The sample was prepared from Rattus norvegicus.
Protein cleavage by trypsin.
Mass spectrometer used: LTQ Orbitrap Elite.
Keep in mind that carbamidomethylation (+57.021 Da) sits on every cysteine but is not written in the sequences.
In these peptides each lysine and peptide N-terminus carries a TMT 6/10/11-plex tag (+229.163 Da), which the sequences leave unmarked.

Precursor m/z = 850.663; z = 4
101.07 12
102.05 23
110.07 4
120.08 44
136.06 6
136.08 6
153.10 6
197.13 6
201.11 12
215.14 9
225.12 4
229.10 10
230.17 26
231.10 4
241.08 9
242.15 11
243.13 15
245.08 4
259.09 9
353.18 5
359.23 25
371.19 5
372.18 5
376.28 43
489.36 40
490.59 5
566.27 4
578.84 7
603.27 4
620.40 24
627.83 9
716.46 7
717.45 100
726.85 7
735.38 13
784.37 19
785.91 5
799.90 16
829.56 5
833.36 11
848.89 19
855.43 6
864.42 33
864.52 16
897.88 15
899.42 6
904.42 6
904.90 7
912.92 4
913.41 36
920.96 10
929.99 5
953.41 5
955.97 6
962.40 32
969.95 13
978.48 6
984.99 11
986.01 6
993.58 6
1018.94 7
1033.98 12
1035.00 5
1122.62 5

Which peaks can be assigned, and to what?
imm. Q 101.07 | imm. E 102.05 | imm. F 120.08 | int(PM-CO) 201.11 | int(EL-CO) 215.14 | int(EL-H2O) 225.12 | int(PM) 229.10 | cleaved tag 230.17 | int(EE-CO) 231.10 | int(EE-H2O) 241.08 | int(LQ) 242.15 | int(EL) 243.13 | int(ED) 245.08 | int(EE) 259.09 | int(ELQ-H2O) 353.18 | y4++ 359.23 | int(ELQ) 371.19 | int(EEL) 372.18 | y1+ 376.28 | y2+ 489.36 | b6-H3PO4++ 578.84 | y3+ 620.40 | b6++ 627.83 | y4+ 717.45 | b8-H3PO4++ 726.85 | b9-H3PO4++ 784.37 | b3+ 829.56 | b9++ 833.36 | b10-H3PO4++ 848.89 | y5+ 864.52 | b10++ 897.88 | b11-H3PO4++ 913.41 | b11++ 962.40 | b12-H3PO4++ 969.95 | b12++ 1018.94 | b13-H3PO4++ 1033.98

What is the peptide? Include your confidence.
KELS[+79.9663]EES[+79.9663]EDEELQLEEFPMLK
Confidence: 99%